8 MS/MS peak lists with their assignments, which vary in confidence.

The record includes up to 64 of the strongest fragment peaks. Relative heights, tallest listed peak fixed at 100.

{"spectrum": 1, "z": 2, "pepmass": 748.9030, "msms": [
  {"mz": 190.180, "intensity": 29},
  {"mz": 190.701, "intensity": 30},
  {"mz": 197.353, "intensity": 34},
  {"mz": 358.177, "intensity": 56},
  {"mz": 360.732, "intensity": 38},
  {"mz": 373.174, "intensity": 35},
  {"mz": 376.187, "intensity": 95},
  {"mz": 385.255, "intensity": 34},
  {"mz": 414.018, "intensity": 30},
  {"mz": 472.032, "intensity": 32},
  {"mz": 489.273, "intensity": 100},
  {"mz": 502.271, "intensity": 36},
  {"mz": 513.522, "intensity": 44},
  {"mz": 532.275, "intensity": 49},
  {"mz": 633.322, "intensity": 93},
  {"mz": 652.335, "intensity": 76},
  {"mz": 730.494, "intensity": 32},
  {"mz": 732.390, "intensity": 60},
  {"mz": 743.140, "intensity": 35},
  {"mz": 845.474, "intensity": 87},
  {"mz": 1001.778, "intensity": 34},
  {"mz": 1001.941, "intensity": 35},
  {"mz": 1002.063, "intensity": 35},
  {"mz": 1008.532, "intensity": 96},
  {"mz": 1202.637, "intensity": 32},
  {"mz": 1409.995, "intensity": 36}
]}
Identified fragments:
mz,ion
358.177,b3-H2O+
373.174,VTGD internal
376.187,b3+
489.273,b4+
532.275,y5+
633.322,y6+
652.335,b5+
732.390,y7+
845.474,y8+
1008.532,y9+
Proposed peptide: [Formyl]-LSFLYLVTGDVNK, 90%

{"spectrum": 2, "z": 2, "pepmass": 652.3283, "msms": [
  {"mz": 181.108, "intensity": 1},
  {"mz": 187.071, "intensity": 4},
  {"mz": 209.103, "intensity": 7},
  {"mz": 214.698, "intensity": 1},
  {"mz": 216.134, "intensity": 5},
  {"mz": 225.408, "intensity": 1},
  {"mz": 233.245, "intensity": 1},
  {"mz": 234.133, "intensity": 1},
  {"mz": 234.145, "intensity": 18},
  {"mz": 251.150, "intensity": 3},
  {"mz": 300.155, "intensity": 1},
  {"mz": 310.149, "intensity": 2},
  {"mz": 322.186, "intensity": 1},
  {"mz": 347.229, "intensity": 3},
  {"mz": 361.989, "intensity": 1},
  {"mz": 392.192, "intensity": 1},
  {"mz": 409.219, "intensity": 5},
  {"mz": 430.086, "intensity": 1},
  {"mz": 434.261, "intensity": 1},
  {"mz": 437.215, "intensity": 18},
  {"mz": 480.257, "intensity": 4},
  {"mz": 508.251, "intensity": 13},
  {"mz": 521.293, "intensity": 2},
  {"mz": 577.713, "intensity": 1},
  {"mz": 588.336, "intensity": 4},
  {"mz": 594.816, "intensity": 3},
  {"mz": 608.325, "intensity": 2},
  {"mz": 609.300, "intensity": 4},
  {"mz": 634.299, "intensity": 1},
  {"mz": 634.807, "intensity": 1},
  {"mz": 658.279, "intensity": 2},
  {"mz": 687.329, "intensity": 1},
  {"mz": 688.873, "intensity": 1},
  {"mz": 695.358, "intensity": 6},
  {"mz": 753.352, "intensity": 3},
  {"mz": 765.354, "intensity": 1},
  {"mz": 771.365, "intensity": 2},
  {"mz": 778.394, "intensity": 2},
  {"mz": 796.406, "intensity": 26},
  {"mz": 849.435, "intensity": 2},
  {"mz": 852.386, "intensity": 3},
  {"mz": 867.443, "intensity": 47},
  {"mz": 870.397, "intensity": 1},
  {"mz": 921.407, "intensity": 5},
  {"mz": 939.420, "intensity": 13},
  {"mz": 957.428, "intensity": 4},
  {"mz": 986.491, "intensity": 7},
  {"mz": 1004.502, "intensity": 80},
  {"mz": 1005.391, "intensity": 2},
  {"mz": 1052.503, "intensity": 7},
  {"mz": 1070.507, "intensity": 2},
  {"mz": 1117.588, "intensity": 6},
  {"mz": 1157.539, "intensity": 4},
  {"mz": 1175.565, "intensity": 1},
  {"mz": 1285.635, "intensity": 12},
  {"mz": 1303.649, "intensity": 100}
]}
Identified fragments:
mz,ion
181.108,HA-CO internal
187.071,b2+
209.103,HA internal
216.134,y2-H2O+
234.145,y2+
251.150,IH internal
300.155,b3+
310.149,HAT internal
322.186,AIH internal
347.229,y3+
409.219,a4+
434.261,y4+
437.215,b4+
480.257,a5+
508.251,b5+
521.293,y5+
594.816,y12++
608.325,y6+
609.300,b6+
695.358,y7+
765.354,b8-H2O+
778.394,y8-H2O+
796.406,y8+
849.435,y9-H2O+
852.386,b9-H2O+
867.443,y9+
870.397,b9+
939.420,b10-H2O+
957.428,b10+
986.491,y10-H2O+
1004.502,y10+
1052.503,b11-H2O+
1070.507,b11+
1117.588,y11+
1157.539,b12+
1303.649,parent+
Proposed peptide: DAIHATSSSSISK, 99%

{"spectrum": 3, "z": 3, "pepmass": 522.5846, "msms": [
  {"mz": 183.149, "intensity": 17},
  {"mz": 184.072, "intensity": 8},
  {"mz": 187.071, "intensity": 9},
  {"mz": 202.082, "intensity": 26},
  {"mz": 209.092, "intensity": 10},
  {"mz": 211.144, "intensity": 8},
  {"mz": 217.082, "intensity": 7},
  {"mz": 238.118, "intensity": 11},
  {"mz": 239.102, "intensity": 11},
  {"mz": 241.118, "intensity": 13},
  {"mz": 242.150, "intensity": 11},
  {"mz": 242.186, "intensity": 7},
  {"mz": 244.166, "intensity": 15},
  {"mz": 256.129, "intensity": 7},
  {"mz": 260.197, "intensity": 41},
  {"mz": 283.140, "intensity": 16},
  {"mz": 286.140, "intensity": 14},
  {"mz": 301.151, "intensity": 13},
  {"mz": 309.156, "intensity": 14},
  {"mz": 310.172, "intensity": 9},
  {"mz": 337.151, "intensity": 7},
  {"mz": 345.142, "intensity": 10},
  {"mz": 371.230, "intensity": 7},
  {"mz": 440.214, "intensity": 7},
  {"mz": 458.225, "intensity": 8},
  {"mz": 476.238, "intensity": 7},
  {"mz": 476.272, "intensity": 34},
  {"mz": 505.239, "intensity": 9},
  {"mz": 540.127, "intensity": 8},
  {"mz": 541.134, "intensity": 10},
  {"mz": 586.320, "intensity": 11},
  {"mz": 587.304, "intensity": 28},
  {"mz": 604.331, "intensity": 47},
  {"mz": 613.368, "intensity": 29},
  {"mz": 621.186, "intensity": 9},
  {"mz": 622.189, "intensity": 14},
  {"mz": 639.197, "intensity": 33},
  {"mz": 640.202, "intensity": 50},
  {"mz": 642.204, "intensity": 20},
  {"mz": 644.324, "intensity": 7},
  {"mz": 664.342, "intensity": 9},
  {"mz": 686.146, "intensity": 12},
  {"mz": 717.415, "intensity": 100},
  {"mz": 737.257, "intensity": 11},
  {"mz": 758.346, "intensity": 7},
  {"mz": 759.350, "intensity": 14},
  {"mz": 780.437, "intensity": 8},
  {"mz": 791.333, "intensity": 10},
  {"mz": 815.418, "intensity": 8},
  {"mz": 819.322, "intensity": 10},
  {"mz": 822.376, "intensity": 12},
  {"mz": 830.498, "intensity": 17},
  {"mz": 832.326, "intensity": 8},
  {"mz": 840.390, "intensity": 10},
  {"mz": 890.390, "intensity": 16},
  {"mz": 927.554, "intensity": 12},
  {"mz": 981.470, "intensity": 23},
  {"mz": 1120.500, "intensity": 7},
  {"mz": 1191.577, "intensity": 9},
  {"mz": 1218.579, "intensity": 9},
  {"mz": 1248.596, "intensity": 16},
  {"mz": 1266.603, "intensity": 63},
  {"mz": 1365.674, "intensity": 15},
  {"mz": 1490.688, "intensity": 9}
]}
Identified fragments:
mz,ion
184.072,b2-H2O+
202.082,b2+
242.186,y2-H2O+
260.197,y2+
283.140,b3-H2O+
301.151,b3+
345.142,QSE internal
371.230,y3-H2O+
458.225,LQSE internal
476.272,y4+
540.127,b5+
586.320,y5-H2O+
587.304,y5-NH3+
604.331,y5+
621.186,b6-H2O+
639.197,b6+
717.415,y6+
830.498,y7+
927.554,y8+
Proposed peptide: NSVGEVPILQSEIK with an iron(III) ion in place of three protons (+52.911 Da); the site is not settled, 90%

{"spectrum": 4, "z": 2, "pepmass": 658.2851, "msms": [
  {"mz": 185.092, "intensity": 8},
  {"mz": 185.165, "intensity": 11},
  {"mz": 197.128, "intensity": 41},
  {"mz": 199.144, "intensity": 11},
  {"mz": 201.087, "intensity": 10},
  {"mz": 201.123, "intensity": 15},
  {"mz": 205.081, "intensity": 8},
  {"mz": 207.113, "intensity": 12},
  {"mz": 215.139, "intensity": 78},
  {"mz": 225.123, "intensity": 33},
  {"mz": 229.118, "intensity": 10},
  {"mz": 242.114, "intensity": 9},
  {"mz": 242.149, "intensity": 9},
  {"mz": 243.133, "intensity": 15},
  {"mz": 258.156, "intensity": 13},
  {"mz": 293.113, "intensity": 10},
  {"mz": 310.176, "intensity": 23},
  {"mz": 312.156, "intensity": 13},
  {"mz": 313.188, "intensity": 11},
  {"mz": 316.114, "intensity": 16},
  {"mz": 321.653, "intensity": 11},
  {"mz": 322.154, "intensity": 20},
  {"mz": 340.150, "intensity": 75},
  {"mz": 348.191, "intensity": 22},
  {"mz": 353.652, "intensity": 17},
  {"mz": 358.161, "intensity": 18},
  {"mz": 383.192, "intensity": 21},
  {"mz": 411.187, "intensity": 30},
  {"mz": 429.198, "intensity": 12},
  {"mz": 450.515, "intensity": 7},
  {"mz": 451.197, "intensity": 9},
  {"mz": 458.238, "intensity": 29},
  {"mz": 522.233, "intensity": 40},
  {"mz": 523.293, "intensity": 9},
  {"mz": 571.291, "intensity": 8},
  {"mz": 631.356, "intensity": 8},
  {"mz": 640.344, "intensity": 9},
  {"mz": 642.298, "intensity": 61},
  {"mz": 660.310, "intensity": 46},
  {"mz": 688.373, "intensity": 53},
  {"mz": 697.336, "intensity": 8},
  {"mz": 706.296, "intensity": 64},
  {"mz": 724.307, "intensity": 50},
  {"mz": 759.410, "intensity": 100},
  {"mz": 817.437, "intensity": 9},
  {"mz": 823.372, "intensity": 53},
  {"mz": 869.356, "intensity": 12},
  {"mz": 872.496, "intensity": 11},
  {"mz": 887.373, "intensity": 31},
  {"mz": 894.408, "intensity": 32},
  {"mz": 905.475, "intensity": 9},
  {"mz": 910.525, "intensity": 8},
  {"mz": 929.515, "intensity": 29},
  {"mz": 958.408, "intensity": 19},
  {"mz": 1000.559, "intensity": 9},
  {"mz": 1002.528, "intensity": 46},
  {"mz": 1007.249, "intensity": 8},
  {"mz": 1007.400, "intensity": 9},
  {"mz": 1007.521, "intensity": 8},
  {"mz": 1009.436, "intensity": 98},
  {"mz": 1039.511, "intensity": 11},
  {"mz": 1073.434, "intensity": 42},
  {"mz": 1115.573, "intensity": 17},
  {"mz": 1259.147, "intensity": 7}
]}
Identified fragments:
mz,ion
215.139,a2+
225.123,b2-H2O+
243.133,b2+
258.156,y2-CH4SO+
322.154,y2+
340.150,b3-H2O+
353.652,y5-H2O++
358.161,b3+
411.187,b4-H2O+
429.198,b4+
451.197,y3+
458.238,y4-CH4SO+
522.233,y4+
660.310,y5-CH4SO+
706.296,y5-H2O+
724.307,y5+
823.372,y6-CH4SO+
869.356,y6-H2O+
887.373,y6+
894.408,y7-CH4SO+
958.408,y7+
1009.436,y8-CH4SO+
1073.434,y8+
Proposed peptide: ELDAYW[Oxidation]AEM[Oxidation]R, 90%

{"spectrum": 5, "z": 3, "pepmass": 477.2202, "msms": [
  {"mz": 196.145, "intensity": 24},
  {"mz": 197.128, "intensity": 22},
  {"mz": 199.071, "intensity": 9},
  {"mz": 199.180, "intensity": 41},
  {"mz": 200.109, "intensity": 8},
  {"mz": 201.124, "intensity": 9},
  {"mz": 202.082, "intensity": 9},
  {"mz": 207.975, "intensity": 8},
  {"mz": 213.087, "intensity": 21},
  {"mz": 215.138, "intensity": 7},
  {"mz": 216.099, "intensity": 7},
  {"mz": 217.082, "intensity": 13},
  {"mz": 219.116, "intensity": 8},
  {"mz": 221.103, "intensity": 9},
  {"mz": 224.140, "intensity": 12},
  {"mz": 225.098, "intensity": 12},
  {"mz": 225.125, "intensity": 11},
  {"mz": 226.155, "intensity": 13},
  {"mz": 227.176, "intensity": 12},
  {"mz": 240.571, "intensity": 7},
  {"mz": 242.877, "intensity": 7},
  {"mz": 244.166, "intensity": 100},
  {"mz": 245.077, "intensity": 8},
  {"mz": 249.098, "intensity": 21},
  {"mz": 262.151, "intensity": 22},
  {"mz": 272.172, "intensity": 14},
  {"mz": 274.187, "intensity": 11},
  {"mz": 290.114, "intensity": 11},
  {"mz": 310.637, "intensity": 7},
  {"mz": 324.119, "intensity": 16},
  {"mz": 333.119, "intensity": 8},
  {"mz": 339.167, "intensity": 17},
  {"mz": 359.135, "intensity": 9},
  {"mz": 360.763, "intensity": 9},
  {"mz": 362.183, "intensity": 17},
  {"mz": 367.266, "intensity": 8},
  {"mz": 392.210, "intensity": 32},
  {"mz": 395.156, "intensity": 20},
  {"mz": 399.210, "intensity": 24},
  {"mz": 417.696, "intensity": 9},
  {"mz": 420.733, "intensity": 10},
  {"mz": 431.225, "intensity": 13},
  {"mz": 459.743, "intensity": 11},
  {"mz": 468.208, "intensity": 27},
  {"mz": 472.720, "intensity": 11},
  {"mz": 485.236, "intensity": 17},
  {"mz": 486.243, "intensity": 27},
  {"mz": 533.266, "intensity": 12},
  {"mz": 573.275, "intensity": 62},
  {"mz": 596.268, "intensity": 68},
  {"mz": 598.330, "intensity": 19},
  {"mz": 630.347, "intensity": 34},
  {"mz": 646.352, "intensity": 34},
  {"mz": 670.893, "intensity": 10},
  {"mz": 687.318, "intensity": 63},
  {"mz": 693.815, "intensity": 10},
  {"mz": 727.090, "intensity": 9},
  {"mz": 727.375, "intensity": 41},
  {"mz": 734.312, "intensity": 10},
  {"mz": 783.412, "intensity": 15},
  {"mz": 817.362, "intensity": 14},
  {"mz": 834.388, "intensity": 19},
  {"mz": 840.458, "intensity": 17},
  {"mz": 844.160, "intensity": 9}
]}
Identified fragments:
mz,ion
200.109,y3++
224.140,b2-H2O+
225.125,b2-NH3+
262.151,y2+
339.167,b3+
399.210,y3+
417.696,y7++
468.208,b4+
472.720,y8-H2O++
486.243,y4+
573.275,y5+
596.268,b5+
687.318,y6+
817.362,y7-NH3+
834.388,y7+
Proposed peptide: QLD[Dehydrated]EQFNSSHSR, 55%; QLDE[Dehydrated]QFNSSHSR, 20%
The peaks do not settle the modification site.

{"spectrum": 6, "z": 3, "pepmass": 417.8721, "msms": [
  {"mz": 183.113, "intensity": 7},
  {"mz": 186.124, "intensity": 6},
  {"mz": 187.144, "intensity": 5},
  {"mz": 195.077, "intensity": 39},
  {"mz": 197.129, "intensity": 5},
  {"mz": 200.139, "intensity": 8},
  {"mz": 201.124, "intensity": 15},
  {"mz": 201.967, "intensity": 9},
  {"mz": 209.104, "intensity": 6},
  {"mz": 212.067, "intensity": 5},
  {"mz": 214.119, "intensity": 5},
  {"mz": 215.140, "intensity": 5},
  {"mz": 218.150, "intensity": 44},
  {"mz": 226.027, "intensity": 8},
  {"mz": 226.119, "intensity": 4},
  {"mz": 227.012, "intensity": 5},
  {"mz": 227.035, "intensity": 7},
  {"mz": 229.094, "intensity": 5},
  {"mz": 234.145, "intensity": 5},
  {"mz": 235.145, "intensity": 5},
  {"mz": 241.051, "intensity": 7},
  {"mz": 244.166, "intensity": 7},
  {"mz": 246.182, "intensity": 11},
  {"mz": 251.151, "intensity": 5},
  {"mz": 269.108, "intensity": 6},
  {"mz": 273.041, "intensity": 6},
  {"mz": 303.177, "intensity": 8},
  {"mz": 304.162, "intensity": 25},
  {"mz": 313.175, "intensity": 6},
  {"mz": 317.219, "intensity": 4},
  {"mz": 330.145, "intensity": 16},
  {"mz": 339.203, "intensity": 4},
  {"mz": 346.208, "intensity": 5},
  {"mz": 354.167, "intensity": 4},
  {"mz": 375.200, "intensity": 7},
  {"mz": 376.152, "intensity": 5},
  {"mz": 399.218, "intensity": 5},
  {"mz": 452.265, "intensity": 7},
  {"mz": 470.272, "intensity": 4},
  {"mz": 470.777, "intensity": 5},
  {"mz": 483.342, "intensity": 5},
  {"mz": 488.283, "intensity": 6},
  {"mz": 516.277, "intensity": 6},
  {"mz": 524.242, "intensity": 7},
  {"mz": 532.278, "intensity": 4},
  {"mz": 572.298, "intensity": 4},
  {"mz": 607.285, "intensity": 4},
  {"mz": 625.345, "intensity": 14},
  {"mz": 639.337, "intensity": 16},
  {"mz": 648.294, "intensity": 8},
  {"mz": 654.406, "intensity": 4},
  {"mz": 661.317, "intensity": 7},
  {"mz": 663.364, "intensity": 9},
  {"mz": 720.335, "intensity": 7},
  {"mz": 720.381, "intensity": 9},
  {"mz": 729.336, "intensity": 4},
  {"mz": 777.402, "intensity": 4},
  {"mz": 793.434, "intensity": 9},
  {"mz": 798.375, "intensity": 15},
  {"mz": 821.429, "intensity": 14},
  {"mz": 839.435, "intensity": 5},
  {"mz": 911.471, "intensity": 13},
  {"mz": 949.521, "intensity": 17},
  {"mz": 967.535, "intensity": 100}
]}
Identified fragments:
mz,ion
269.108,b2+
304.162,y2+
532.278,y4+
661.317,y5+
798.375,y6+
911.471,y7+
Proposed peptide: MHAIHEIDER as its M+1 isotope, 75%

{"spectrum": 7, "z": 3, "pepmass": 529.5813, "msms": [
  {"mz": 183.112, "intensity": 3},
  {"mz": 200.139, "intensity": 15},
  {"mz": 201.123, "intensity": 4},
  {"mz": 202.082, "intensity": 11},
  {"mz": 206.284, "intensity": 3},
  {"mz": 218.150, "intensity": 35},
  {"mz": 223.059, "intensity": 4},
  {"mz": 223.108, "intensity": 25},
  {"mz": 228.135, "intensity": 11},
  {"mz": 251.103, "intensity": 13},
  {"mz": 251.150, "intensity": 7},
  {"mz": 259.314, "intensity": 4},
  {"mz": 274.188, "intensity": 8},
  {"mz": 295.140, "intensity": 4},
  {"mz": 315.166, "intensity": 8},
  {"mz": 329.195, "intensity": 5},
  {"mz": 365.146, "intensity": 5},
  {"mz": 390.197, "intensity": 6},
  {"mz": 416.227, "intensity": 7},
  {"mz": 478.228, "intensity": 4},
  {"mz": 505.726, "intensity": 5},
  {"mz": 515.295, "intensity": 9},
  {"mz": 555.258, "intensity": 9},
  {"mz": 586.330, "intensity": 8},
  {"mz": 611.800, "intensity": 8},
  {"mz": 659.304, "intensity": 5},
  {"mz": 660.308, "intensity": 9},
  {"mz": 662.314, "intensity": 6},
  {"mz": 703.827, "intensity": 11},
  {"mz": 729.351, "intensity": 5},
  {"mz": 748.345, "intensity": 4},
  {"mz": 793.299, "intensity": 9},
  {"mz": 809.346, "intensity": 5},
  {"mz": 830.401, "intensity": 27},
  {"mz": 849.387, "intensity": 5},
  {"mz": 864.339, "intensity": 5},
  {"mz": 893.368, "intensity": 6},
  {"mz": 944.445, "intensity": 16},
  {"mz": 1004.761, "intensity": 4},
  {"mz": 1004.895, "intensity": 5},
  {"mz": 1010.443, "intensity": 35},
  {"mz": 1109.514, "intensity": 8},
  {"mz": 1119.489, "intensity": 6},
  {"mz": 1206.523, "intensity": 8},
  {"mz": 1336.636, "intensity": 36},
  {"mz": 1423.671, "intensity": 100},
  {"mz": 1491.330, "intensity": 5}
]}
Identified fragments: nothing assigned
Proposed peptide: unknown

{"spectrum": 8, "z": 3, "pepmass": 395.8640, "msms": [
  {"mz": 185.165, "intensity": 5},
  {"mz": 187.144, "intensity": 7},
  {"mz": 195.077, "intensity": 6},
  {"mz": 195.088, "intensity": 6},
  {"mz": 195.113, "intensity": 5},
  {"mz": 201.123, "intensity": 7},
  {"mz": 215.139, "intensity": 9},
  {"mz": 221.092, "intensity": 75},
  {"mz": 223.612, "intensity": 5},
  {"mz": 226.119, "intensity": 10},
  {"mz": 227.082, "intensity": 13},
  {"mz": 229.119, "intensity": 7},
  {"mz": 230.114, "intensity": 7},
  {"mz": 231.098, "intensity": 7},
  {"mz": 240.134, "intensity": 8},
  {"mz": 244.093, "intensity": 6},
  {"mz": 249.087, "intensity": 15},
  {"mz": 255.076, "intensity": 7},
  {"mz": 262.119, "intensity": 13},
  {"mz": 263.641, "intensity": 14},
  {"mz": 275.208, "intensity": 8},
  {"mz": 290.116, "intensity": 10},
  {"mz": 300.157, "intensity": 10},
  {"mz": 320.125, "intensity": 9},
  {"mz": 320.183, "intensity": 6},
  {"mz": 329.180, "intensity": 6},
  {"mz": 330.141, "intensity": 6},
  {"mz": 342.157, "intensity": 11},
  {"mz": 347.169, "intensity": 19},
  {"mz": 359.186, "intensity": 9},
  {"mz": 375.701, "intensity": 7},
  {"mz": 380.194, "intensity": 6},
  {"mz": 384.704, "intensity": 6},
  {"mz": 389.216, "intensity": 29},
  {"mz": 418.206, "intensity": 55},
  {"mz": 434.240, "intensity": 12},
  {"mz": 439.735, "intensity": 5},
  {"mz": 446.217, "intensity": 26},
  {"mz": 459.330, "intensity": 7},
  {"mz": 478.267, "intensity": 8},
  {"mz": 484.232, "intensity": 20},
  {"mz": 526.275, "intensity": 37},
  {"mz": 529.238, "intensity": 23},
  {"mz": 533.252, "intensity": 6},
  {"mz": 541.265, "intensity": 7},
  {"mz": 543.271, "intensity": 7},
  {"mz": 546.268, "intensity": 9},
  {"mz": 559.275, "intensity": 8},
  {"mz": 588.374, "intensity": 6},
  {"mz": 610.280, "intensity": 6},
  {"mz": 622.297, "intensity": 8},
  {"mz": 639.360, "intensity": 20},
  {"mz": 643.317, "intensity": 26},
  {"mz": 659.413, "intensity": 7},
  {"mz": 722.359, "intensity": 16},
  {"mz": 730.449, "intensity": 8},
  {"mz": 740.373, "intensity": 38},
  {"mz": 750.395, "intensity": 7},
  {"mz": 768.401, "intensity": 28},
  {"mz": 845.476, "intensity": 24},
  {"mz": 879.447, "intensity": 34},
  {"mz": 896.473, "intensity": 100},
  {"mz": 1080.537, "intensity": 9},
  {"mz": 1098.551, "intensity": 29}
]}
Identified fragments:
mz,ion
195.113,PP internal
223.612,b3++
226.119,PQ internal
244.093,AGD internal
262.119,a2+
290.116,b2+
330.141,y3-NH3+
347.169,y3+
359.186,W[Oxidation]R internal
418.206,y4+
439.735,y8-H2O++
446.217,b3+
529.238,y5-NH3+
541.265,y9-NH3++
543.271,b4+
546.268,y5+
643.317,y6+
722.359,y7-H2O+
740.373,y7+
879.447,y8-NH3+
896.473,y8+
1080.537,y9-H2O+
1098.551,y9+
Proposed peptide: SW[Oxidation]RPPQAGDR, 90%

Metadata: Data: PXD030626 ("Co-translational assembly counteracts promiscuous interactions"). The sample was prepared from Saccharomyces cerevisiae. The digest was prepared with trypsin. The mass spectrometer was Orbitrap Fusion Lumos. The peak lists were processed by MaxQuant, which moves fragments of known charge to their 1+ m/z.